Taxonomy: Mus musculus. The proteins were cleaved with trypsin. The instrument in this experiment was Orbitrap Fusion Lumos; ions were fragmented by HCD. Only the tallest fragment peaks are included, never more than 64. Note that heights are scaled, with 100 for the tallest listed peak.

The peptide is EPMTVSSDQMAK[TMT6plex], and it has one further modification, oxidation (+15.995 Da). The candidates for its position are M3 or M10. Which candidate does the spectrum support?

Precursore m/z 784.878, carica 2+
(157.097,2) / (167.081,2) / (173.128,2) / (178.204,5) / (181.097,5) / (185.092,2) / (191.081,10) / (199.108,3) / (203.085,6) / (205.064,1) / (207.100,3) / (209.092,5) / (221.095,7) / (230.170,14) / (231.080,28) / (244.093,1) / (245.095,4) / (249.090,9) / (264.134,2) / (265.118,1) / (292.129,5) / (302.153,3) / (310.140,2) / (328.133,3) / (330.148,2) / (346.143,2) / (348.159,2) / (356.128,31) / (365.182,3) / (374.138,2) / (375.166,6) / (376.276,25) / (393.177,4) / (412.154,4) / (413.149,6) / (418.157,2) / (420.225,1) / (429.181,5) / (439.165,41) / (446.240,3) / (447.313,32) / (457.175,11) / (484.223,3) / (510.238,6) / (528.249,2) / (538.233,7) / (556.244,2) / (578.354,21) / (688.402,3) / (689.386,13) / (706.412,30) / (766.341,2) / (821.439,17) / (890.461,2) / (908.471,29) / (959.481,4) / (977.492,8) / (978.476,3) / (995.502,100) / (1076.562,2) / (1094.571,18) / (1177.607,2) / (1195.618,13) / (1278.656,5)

M3, not M10, is consistent with y4 at 706.412, y6 at 908.471 and y7 at 995.502. It is on M3, making the peptide EPM[Oxidation]TVSSDQMAK[TMT6plex].

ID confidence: secure, 99%
Peak labels:
995.502 y7
447.313 y2
356.128 b3-H2O
706.412 y4
908.471 y6
231.080 int. M[Oxidation]T-H2O
376.276 y1
578.354 y3
1094.571 y8
821.439 y5
230.170 intact tag
689.386 y4-NH3
1195.618 y9
457.175 b4-H2O
249.090 int. M[Oxidation]T
977.492 y7-H2O
221.095 int. M[Oxidation]T-CO
203.085 int. MA
209.092 b2-H2O
1278.656 y10-CH4SO
245.095 int. PM[Oxidation]
688.402 y4-H2O
199.108 a2
978.476 y7-NH3
890.461 y6-H2O
310.140 b3-CH4SO
346.143 a3
556.244 b5-H2O
1076.562 y8-H2O
418.157 int. SSDQ
348.159 int. M[Oxidation]TV
1177.607 y9-H2O
330.148 int. M[Oxidation]TV-H2O
374.138 b3
244.093 int. DQ